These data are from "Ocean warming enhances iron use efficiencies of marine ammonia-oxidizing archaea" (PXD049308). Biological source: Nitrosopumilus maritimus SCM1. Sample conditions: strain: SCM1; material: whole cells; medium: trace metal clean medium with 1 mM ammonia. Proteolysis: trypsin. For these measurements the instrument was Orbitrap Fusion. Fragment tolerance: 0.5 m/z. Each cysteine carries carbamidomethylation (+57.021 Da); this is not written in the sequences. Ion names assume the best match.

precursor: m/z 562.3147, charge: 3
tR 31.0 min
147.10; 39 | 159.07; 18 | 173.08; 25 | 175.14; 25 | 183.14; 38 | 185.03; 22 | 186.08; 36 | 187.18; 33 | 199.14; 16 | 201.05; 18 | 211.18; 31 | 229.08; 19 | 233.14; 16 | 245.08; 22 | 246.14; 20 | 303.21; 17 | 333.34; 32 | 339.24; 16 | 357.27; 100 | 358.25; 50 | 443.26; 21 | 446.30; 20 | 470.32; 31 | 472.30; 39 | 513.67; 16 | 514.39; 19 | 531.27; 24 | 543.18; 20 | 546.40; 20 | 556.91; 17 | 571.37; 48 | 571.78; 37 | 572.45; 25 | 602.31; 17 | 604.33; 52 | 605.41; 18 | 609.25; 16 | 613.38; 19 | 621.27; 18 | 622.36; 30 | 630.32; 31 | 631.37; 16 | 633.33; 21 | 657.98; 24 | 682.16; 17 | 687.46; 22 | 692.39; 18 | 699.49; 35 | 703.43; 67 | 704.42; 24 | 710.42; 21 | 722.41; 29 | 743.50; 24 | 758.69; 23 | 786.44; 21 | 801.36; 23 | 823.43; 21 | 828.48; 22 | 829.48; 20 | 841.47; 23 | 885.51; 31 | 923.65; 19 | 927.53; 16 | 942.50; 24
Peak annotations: y(3) = 357.27; y(5) = 571.37; y(1) = 147.10; y(4) = 472.30; y(10)^2 = 571.78; b(2) = 186.08; y(6) = 699.49; b(6) = 630.32; b(7) = 743.50; y(8) = 942.50; y(7) = 828.48; b(6)-NH3 = 613.38; y(3)-H2O = 339.24; b(6) 13C = 631.37
Top candidate: GKPIFSLNEQVDPLK (99%)
Modifications: none
Chemical formula: C77H125N19O23
Share of listed intensity explained: 29%
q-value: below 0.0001
Protein's organism: Nitrosopumilus maritimus
Stretches of unproven order: G1-K2, P3-F5, P13-L14